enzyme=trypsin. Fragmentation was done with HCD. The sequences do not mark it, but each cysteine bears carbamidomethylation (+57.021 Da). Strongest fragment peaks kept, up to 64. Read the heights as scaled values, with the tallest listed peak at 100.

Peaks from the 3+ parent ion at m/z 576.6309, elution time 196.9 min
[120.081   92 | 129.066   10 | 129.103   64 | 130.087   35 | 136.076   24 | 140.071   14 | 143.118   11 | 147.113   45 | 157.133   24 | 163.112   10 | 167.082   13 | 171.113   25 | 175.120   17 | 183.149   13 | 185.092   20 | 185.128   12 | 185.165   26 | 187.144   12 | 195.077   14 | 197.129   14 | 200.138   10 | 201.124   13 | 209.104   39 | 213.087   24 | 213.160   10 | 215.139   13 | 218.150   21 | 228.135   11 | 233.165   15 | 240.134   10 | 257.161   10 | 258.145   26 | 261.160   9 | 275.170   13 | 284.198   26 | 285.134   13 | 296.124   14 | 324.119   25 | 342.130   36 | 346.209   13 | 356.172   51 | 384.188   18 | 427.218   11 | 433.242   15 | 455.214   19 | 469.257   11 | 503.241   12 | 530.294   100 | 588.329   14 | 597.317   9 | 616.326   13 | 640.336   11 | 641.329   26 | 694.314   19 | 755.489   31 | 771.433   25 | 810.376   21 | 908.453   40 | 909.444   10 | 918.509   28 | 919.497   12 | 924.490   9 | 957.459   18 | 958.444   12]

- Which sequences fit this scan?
  [-17.0265]-QTELFAHFIQPSAQK (very high, 99%)

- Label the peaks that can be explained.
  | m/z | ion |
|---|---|
| 147.11 | y1 |
| 275.17 | y2 |
| 346.21 | y3 |
| 433.24 | y4 |
| 530.29 | y5 |
| 771.43 | y7 |
| 918.51 | y8 |
| 213.09 | b2 |
| 342.13 | b3 |
| 455.21 | b4 |
| 810.38 | b7 |
| 129.10 | y1-H2O |
| 130.09 | y1-NH3 |
| 257.16 | y2-H2O |
| 258.15 | y2-NH3 |
| 640.34 | y6-H2O |
| 641.33 | y6-NH3 |
| 195.08 | b2-H2O |
| 324.12 | b3-H2O |
| 185.09 | a2 |
| 427.22 | a4 |
| 209.10 | internal AH |
| 233.17 | internal LF-CO |
| 261.16 | internal LF |
| 285.13 | internal HF |
| 356.17 | internal FAH |
| 384.19 | internal QPSA |
| 469.26 | internal LFAH |
| 503.24 | internal FAHF |
| 120.08 | Imm-F |

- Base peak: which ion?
  m/z 530.294 corresponds to y5, i.e. the last 5 residues (PSAQK), charge 1+.